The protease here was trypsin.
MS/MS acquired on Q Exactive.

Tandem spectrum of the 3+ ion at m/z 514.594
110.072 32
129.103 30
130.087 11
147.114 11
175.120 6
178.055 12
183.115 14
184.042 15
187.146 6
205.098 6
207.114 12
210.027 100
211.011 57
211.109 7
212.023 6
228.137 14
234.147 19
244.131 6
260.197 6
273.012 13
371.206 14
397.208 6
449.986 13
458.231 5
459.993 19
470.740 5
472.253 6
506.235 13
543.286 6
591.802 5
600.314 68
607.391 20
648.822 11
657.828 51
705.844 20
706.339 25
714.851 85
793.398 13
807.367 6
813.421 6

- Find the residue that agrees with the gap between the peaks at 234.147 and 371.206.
  They sit 137.059 apart, and that matches histidine (H) (residue mass 137.059).

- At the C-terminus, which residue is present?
  The residue is lysine (K).

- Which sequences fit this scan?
  LNDLRDNTGATHSK (confident, 99%)

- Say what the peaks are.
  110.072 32 immonium H
129.103 30 y(1)-H2O
130.087 11 y(1)-NH3
147.114 11 y(1)
175.120 6 ?
178.055 12 ?
183.115 14 ?
184.042 15 ?
187.146 6 ?
205.098 6 ?
207.114 12 ?
210.027 100 ?
211.011 57 ?
211.109 7 b(2)-NH3
212.023 6 ?
228.137 14 b(2)
234.147 19 y(2)
244.131 6 ?
260.197 6 ?
273.012 13 ?
371.206 14 y(3)
397.208 6 ?
449.986 13 ?
458.231 5 ?
459.993 19 ?
470.740 5 ?
472.253 6 y(4)
506.235 13 ?
543.286 6 ?
591.802 5 y(11)-NH3(2+)
600.314 68 y(6)
607.391 20 ?
648.822 11 y(12)-H2O(2+)
657.828 51 y(12)(2+)
705.844 20 y(13)-H2O(2+)
706.339 25 y(13)-NH3(2+)
714.851 85 y(13)(2+)
793.398 13 ?
807.367 6 ?
813.421 6 ?

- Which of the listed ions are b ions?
  b2.